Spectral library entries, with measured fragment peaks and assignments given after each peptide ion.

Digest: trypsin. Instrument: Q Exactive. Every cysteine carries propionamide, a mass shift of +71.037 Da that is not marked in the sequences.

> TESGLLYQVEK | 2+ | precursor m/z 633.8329
101.071 12 immonium Q
102.056 8 immonium E
120.081 29
129.102 14 y1-H2O
130.086 9 y1-NH3
136.076 17 immonium Y
140.071 22
147.113 19 y1
168.066 18
185.093 16
191.118 35
203.103 100 a2
215.139 9
218.077 13
219.113 35
231.098 54 b2
243.133 10
258.145 23 y2-H2O
276.156 8 y2
292.130 13 int YQ
329.183 6
332.197 7
371.229 8 int SGLL
375.224 20 y3
405.215 9 int LYQ
486.260 8 y4-NH3
503.286 16 y4
534.295 6
605.290 25
662.350 7
666.346 35 y5
718.376 9
779.429 29 y6
805.403 23
892.518 7 y7
916.441 6
934.446 16
949.534 14 y8
1036.569 47 y9
1047.541 9
Certainty: 99%

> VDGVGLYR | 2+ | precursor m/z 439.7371
101.072 71
120.081 38
129.066 30
129.103 21
136.076 24 immonium Y
143.118 9
147.112 9
157.134 30
158.092 9 y1-NH3
169.097 13
173.128 9
175.119 43 y1
183.150 12
185.129 26
187.108 16 a2
191.048 11
197.129 10
215.102 16 b2
218.722 10
226.119 11
245.125 10
251.139 14
256.013 15
257.125 19
262.151 37
272.125 12 b3
308.160 10
327.050 16
361.220 24
366.214 16
421.245 26
452.253 10
508.289 100 y4
541.346 28
557.365 11
621.373 45
664.379 42 y6
732.407 15
749.427 11
779.407 32 y7
Certainty: 90%